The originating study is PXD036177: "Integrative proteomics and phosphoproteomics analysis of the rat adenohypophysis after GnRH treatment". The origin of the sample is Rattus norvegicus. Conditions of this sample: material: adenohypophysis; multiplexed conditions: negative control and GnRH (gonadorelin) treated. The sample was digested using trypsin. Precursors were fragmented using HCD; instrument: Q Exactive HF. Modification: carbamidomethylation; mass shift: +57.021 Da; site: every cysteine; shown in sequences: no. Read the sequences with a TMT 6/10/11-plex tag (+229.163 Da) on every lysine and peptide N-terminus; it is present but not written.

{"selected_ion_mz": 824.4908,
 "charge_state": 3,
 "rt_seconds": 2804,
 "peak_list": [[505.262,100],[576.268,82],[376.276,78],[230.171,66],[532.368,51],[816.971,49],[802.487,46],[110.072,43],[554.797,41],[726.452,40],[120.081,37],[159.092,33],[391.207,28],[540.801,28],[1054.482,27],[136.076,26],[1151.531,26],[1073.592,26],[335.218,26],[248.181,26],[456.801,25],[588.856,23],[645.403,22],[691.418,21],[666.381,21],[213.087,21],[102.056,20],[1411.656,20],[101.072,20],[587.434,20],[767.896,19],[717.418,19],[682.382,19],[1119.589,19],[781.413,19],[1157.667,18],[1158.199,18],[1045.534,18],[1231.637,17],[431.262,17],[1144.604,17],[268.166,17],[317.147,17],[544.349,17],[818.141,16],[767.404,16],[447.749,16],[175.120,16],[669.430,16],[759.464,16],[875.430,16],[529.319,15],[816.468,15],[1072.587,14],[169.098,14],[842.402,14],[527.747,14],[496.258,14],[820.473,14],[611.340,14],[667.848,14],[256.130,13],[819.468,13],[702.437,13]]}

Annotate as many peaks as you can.
376.276 -> y1; 532.368 -> y3; 669.430 -> y4; 335.218 -> y4^2; 726.452 -> y5; 587.434 -> b1; 456.801 -> b4^2; 588.856 -> b6^2; 645.403 -> b7^2; 759.464 -> b9^2; 816.971 -> b10^2; 529.319 -> b5-H2O^2; 110.072 -> imm. H; 136.076 -> imm. Y; 230.171 -> tag ion

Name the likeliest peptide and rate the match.
KPIDYTILDDIGHGVK
Certainty: 99%

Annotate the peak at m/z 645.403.
The identity of the m/z 645.403 peak is b7^2: the first 7 residues (KPIDYTI), charge 2+.